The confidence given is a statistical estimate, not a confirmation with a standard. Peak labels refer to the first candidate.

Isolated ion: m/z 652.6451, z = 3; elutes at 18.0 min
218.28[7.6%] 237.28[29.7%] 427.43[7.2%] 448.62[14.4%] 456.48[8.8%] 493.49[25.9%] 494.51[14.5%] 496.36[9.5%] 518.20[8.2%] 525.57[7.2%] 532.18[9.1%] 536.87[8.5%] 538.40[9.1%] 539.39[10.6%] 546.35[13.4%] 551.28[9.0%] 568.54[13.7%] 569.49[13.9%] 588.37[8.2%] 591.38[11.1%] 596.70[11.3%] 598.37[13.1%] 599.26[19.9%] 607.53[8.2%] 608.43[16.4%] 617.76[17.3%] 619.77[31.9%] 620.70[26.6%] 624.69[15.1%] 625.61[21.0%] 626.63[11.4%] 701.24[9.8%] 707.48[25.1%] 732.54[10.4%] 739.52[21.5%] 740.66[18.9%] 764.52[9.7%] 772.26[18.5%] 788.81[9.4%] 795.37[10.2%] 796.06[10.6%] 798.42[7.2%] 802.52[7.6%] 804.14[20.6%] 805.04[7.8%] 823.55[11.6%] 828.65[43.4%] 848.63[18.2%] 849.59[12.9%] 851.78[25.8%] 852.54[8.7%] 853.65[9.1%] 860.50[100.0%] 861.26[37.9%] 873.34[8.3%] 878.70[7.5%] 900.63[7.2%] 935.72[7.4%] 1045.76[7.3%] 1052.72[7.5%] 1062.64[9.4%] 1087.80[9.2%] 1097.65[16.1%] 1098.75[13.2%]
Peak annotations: 608.43 y5, 707.48 y6 +V, 935.72 y8 +DI, 536.87 y9²⁺ +H, 739.52 y13²⁺, 804.14 y14²⁺ +E, 860.50 y15²⁺ +L, 619.77 y16³⁺ +H, 237.28 b2 +VH, 625.61 b11²⁺, 732.54 b13²⁺ +VD, 802.52 y7-H2O, 493.49 y4 or y13³⁺, 591.38 y5-NH3 or b16³⁺
Possible identities:
1. VHLENM[Oxidation]GSHDIVDGNHR[Label:13C(6)15N(4)]	0.99
Theoretical neutral mass: 1954.8943 Da | Mass error: +9.8 ppm | Share of listed intensity explained: 34% | Backbone bonds with an ion: 9 of 16 | Precursor neutral mass: 1954.913 Da | Residues the ladder does not order: N5-S8, D10-I11, G14-R17

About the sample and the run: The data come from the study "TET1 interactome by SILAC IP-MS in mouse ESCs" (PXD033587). Sample: Mus musculus. The study asks whether TET1 has catalytic activity-independent functions at bivalent genes in mouse embryonic stem cells by mapping its protein interactome. FLAG-tagged TET1 immunoprecipitates were compared with empty-vector immunoprecipitates by SILAC, in two label-swapped biological replicates. Conditions of this sample: material: embryonic stem cells; silac mix: empty vector IP (light) vs Tet1 FLAG IP (heavy). Peptides were produced with trypsin as the protease. The peptide ions were fragmented by CID; the mass spectrometer was LTQ Orbitrap Velos. MS2 resolution: low (0.5 m/z tolerance).